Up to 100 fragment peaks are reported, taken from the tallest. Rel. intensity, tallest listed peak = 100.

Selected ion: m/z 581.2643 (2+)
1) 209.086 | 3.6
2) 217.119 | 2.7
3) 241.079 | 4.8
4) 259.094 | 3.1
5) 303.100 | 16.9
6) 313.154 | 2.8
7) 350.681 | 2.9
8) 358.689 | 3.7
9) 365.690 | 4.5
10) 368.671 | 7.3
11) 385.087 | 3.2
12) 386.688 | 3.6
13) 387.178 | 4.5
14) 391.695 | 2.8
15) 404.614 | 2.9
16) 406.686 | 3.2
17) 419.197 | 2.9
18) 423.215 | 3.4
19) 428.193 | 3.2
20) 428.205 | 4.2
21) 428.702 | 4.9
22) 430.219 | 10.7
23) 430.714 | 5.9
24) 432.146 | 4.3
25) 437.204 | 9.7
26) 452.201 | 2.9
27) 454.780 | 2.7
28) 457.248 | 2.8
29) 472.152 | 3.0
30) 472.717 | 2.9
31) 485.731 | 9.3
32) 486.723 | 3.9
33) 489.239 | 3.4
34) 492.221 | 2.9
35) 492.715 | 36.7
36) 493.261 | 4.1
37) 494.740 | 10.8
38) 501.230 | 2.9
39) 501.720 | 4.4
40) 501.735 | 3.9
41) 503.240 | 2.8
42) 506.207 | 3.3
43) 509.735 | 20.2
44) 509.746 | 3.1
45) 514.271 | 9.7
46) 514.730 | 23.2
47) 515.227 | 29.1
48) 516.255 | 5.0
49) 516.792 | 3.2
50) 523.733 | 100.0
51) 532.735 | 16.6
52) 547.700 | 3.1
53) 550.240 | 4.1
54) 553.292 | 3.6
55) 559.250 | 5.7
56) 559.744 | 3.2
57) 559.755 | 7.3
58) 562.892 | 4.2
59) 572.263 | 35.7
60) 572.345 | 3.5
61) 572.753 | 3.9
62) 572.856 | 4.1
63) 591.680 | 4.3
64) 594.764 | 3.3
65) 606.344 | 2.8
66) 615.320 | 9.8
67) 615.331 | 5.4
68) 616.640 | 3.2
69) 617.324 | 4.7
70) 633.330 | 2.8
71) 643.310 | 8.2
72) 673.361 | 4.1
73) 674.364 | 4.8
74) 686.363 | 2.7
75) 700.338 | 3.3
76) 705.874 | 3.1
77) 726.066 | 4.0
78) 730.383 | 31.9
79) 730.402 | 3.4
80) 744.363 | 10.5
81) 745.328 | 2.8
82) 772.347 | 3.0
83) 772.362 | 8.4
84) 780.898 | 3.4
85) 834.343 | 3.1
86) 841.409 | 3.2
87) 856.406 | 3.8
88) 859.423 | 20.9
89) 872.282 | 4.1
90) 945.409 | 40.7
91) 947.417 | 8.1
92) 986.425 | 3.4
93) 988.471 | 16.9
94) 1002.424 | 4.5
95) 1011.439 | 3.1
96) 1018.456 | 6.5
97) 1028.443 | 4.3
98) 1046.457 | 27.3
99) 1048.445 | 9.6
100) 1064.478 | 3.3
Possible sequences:
- (+42.01)-MEEGGRDKTP [99%]
Elemental formula: C46H76N14O19S; Mass error: +0.7 ppm; Explained intensity: 51%; Bond coverage: 6 of 9; Source protein: 26S proteasome non-ATPase regulatory subunit 2 (Psmd2, Q8VDM4); Protein positions: 1-10; Species: Mus musculus; Precursor neutral mass: 1160.514 Da; Stretches of unproven order: G5-K8
Marked peaks: y2 217.119, internal EE 259.094, b2 303.100, y7++ 365.690, y8++ 430.219, b3 432.146, y9-H2O++ 485.731, y9++ 494.740, b9-H2O++ 514.730, b9-NH3++ 515.227, b9++ 523.733, prec-H2O++ 572.263, prec-NH3++ 572.753, y6 673.361, y7 730.383, y8-H2O 841.409, y8 859.423, b8 945.409, y9 988.471, a9 1018.456, b9-H2O 1028.443, b9 1046.457

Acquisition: The sample was sourced from Mus musculus. Conditions of this sample: material: kidney; extract: endogenous peptide extract. Enzyme: none (no digestion step). The instrument used was timsTOF HT.